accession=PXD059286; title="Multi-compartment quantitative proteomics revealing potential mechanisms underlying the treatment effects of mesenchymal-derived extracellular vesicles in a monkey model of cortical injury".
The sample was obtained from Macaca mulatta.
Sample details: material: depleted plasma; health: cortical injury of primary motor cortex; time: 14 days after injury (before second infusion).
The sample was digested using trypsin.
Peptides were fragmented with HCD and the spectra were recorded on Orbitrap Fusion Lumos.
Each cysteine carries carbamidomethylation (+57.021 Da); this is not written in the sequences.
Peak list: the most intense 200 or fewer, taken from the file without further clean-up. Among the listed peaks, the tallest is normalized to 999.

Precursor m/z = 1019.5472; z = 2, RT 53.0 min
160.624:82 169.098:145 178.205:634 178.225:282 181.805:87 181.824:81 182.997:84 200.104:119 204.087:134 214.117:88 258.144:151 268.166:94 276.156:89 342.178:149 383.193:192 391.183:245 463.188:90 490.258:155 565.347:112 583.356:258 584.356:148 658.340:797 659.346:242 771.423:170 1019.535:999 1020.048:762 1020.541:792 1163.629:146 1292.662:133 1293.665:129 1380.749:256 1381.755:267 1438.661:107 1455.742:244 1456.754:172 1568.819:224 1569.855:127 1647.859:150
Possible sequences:
* AAAQKLYEKTYLPAVDEK	99%
Elemental formula: C93H148N22O29
Calculated mass: 2037.0783 Da
Backbone bonds with an ion: 11 of 17
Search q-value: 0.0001
Precursor neutral mass: 2037.080 Da
Stretches of unproven order: K9-Y11, P13-A14, E17-K18
Fragment assignments:
169.098 → internal PA
200.104 → internal AQ
214.117 → b3+
258.144 → y2-H2O+
268.166 → internal PAV
276.156 → y2+
342.178 → b4+
383.193 → internal PAVD
391.183 → y3+
490.258 → y4+
565.347 → b6-H2O+
583.356 → b6+
584.356 → b6+ isotope
658.340 → y6+
659.346 → y6+ isotope
771.423 → y7+
1163.629 → y10+
1292.662 → y11+
1293.665 → y11+ isotope
1380.749 → b12+
1381.755 → b12+ isotope
1455.742 → y12+
1456.754 → y12+ isotope
1568.819 → y13+